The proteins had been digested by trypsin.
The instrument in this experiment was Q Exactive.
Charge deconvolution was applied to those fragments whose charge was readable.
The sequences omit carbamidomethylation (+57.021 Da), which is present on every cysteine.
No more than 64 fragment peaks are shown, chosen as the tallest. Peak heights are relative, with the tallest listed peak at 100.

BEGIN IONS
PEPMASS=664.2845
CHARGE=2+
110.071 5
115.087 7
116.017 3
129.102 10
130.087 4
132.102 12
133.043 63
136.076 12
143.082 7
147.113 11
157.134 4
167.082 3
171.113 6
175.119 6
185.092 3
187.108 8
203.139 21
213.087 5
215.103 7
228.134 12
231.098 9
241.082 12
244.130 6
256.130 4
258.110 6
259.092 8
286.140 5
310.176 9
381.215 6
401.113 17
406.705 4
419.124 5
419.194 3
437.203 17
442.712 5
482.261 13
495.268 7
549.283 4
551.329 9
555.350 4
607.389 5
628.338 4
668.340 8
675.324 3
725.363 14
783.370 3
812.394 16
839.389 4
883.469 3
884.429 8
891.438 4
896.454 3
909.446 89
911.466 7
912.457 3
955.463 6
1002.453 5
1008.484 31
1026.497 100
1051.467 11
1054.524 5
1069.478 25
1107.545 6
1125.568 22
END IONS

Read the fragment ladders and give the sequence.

The precursor, m/z 664.2845 with charge state 2+, has neutral mass 1326.554 Da.

y series | from C-terminus | start H2O + H+ (19.018):
y1 147.113: +128.095 = K
y2 310.176: +163.063 = Y
y3 381.215: +71.039 = A
y4 482.261: +101.046 = T
y5 668.340: +186.079 = W
y6 725.363: +57.023 = G
y7 812.394: +87.031 = S
y8 909.446: +97.052 = P
y9 1069.478: +160.032 = C(+57.02)
From the last y ion up to MH+: 258.08 = a gap consistent with E + E

From a start of one proton (1.007), the b ions read from the N-terminal end:
b2 259.092: +258.085 = a gap consistent with E + E
b3 419.124: +160.032 = C(+57.02)

These steps get as far as {258.085}CPSGWTAYK, leaving the gaps open.

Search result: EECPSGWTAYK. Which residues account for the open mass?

258.085 = EE (calculated 258.085)
Total: 1326.555 Da calculated, 1326.554 Da from the precursor.

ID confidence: near certain
Explained peaks:
129.10 → y1-H2O
130.09 → y1-NH3
133.04 → immonium C(cam)
136.08 → immonium Y
147.11 → y1
231.10 → a2
241.08 → b2-H2O
259.09 → b2
310.18 → y2
381.22 → y3
401.11 → b3-H2O
406.71 → y7++
419.12 → b3
482.26 → y4
668.34 → y5
725.36 → y6
812.39 → y7
891.44 → y8-H2O
909.45 → y8
1051.47 → y9-H2O
1069.48 → y9